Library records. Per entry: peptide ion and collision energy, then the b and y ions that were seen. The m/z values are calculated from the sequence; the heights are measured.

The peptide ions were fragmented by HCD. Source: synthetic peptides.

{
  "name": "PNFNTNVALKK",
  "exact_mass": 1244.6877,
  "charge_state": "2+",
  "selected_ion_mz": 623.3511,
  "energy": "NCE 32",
  "peak_mz": [147.113, 212.103, 275.208, 359.171, 388.292, 444.269, 459.329, 473.214, 517.803, 550.298, 558.397, 574.262, 574.825, 672.440, 688.305, 773.488, 787.373, 858.410, 887.531, 971.495, 1034.599, 1099.589, 1148.642],
  "intensity": [24, 100, 31, 19, 13, 2, 21, 8, 6, 1, 7, 4, 18, 9, 6, 19, 8, 6, 29, 5, 44, 2, 28],
  "ann": ["y1", "b2", "y2", "b3", "y3", "y8++", "y4", "b4", "y9++", "b10++", "y5", "b5", "y10++", "y6", "b6", "y7", "b7", "b8", "y8", "b9", "y9", "b10", "y10"]
}

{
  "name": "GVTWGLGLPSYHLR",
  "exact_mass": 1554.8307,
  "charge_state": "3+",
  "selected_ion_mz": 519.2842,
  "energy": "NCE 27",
  "peak_mz": [157.097, 175.119, 258.145, 288.203, 386.709, 425.262, 443.251, 444.224, 471.761, 501.246, 528.303, 556.814, 588.325, 614.330, 649.854, 675.357, 700.378, 772.410, 885.494, 942.516, 1055.600, 1112.621],
  "intensity": [18, 4, 15, 3, 61, 5, 6, 2, 14, 2, 13, 54, 4, 2, 22, 9, 17, 100, 4, 16, 2, 9],
  "ann": ["b2", "y1", "b3", "y2", "y6++", "y3", "y7++", "b4", "y8++", "b5", "y9++", "y10++", "y4", "b6", "y11++", "y5", "y12++", "y6", "y7", "y8", "y9", "y10"]
}

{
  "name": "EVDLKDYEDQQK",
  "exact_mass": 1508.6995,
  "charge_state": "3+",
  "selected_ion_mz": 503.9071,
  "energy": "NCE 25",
  "peak_mz": [138.089, 147.113, 229.118, 259.632, 275.171, 324.153, 344.145, 403.230, 405.685, 432.211, 463.199, 518.257, 527.246, 583.788, 641.302, 647.299, 690.836, 700.351, 810.363, 925.390, 1053.485],
  "intensity": [1, 4, 5, 3, 4, 1, 1, 6, 2, 1, 1, 44, 41, 25, 100, 21, 4, 1, 5, 8, 1],
  "ann": ["y2++", "y1", "b2", "y4++", "y2", "y5++", "b3", "y3", "y6++", "b7++", "y7++", "y4", "y8++", "y9++", "y10++", "y5", "y11++", "b6", "y6", "y7", "y8"]
}

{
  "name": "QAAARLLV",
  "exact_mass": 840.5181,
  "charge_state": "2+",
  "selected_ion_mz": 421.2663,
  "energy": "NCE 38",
  "peak_mz": [118.086, 200.103, 231.170, 249.643, 271.140, 306.185, 344.254, 362.727, 498.278, 500.355, 571.393, 611.362, 642.430, 713.467, 724.446],
  "intensity": [21, 4, 7, 1, 1, 9, 1, 32, 3, 12, 38, 1, 100, 32, 1],
  "ann": ["y1", "b2", "y2", "b5++", "b3", "b6++", "y3", "b7++", "b5", "y4", "y5", "b6", "y6", "y7", "b7"]
}

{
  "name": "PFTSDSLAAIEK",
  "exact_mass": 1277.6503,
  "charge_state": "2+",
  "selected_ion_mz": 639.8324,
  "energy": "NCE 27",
  "peak_mz": [147.113, 245.128, 276.155, 346.176, 389.239, 433.208, 460.277, 517.772, 531.314, 548.235, 591.306, 635.267, 644.398, 731.430, 748.351, 819.388, 846.457, 890.425, 933.489, 1003.509, 1034.536, 1132.552, 1181.605],
  "intensity": [6, 47, 10, 16, 6, 2, 8, 1, 8, 8, 3, 1, 4, 14, 2, 3, 12, 7, 33, 2, 100, 2, 31],
  "ann": ["y1", "b2", "y2", "b3", "y3", "b4", "y4", "y10++", "y5", "b5", "y11++", "b6", "y6", "y7", "b7", "b8", "y8", "b9", "y9", "b10", "y10", "b11", "y11"]
}

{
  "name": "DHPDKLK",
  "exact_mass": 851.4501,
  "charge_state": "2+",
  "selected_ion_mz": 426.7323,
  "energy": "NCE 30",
  "peak_mz": [147.113, 253.093, 369.219, 600.372],
  "intensity": [47, 100, 25, 90],
  "ann": ["y1", "b2", "y6++", "y5"]
}

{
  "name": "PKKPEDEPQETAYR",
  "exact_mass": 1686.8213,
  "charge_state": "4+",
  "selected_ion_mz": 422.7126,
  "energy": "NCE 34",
  "peak_mz": [175.119, 226.155, 255.637, 338.182, 348.190, 354.250, 409.219, 412.711, 461.237, 510.267, 525.267, 589.788, 639.310, 640.312, 695.372, 824.415],
  "intensity": [66, 25, 7, 69, 27, 7, 100, 92, 35, 90, 23, 7, 41, 15, 13, 39],
  "ann": ["y1", "b2", "y4++", "y2", "b6++", "b3", "y3", "b7++", "b8++", "y4", "b9++", "b10++", "y5", "b11++", "b6", "b7"]
}

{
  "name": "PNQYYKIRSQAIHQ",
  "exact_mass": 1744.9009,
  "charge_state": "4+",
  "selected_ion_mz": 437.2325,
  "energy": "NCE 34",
  "peak_mz": [147.076, 212.103, 284.135, 340.162, 360.881, 384.205, 397.219, 415.235, 420.228, 426.891, 450.570, 468.257, 469.589, 476.770, 503.225, 512.276, 540.817, 550.290, 575.804, 596.315, 622.349, 639.833, 675.352, 683.347, 703.881, 731.894, 767.910, 839.448, 952.532, 1080.627, 1349.696],
  "intensity": [100, 50, 68, 79, 1, 1, 6, 6, 8, 3, 4, 20, 3, 40, 25, 2, 29, 5, 3, 2, 22, 15, 24, 5, 20, 4, 1, 2, 3, 2, 3],
  "ann": ["y1", "b2", "y2", "b3", "y9+++", "b9+++", "y3", "y10+++", "y7++", "b10+++", "b11+++", "y4", "y11+++", "y8++", "b4", "y12+++", "y9++", "y13+++", "b9++", "y5", "y10++", "b10++", "b11++", "y6", "y11++", "b12++", "y12++", "y7", "y8", "y9", "b11"]
}

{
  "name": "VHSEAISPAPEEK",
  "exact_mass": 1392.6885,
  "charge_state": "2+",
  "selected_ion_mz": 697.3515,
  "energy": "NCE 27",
  "peak_mz": [147.113, 237.135, 276.155, 324.167, 405.198, 453.209, 502.251, 524.246, 573.288, 624.299, 637.330, 647.817, 670.341, 724.362, 757.373, 821.415, 870.457, 892.452, 941.494, 1070.536, 1118.548, 1157.568, 1247.590, 1294.627],
  "intensity": [4, 100, 8, 14, 1, 9, 30, 19, 2, 1, 25, 55, 28, 13, 39, 1, 17, 12, 15, 16, 4, 100, 3, 1],
  "ann": ["y1", "b2", "y2", "b3", "y3", "b4", "y4", "b5", "y5", "b12++", "b6", "y12++", "y6", "b7", "y7", "b8", "y8", "b9", "y9", "y10", "b11", "y11", "b12", "y12"]
}

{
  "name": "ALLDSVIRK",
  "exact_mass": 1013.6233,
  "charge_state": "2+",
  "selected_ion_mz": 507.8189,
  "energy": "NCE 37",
  "peak_mz": [147.113, 185.128, 298.213, 301.703, 303.214, 359.216, 413.239, 415.758, 416.298, 472.300, 500.271, 515.366, 602.398, 717.425, 830.509, 868.525, 943.594],
  "intensity": [8, 56, 3, 5, 6, 6, 2, 14, 10, 5, 1, 10, 75, 100, 84, 1, 3],
  "ann": ["y1", "b2", "b3", "y5++", "y2", "y6++", "b4", "y7++", "y3", "y8++", "b5", "y4", "y5", "y6", "y7", "b8", "y8"]
}

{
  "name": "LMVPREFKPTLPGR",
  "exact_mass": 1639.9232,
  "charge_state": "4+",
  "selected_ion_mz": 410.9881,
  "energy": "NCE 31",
  "peak_mz": [165.100, 175.119, 221.642, 232.140, 245.132, 299.181, 320.692, 329.193, 344.200, 384.740, 400.900, 433.251, 442.277, 458.274, 466.273, 509.954, 543.325, 597.354, 600.334, 600.846, 640.378, 649.372, 698.907, 705.402, 768.473, 915.541, 1001.560, 1044.584],
  "intensity": [11, 17, 1, 6, 14, 1, 62, 100, 1, 1, 1, 17, 34, 1, 29, 22, 44, 1, 1, 2, 94, 99, 9, 8, 1, 1, 1, 1],
  "ann": ["y3++", "y1", "y4++", "y2", "b2", "b5++", "y6++", "y3", "b3", "y7++", "y10+++", "y11+++", "y4", "y8++", "y12+++", "y13+++", "y5", "b5", "b10++", "y10++", "y6", "y11++", "y12++", "b12++", "y7", "y8", "b8", "y9"]
}

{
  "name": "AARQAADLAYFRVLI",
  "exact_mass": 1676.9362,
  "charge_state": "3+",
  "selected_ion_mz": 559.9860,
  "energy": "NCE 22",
  "peak_mz": [132.102, 245.186, 249.643, 285.161, 299.183, 324.216, 342.675, 344.254, 399.217, 405.747, 427.241, 434.735, 441.266, 497.808, 498.278, 500.355, 516.267, 569.315, 589.801, 647.424, 667.852, 684.342, 717.386, 773.928, 797.426, 810.487, 868.464, 881.524, 994.608, 1031.527, 1109.635],
  "intensity": [20, 10, 1, 3, 1, 2, 19, 1, 73, 33, 2, 52, 10, 4, 4, 10, 10, 7, 1, 60, 17, 47, 77, 70, 32, 100, 37, 40, 2, 3, 3],
  "ann": ["y1", "y2", "b5++", "b6++", "b3", "y5++", "b7++", "y3", "b8++", "y6++", "b4", "b9++", "y7++", "y8++", "b5", "y4", "b10++", "b6", "b11++", "y5", "b12++", "b7", "b13++", "b14++", "b8", "y6", "b9", "y7", "y8", "b10", "y9"]
}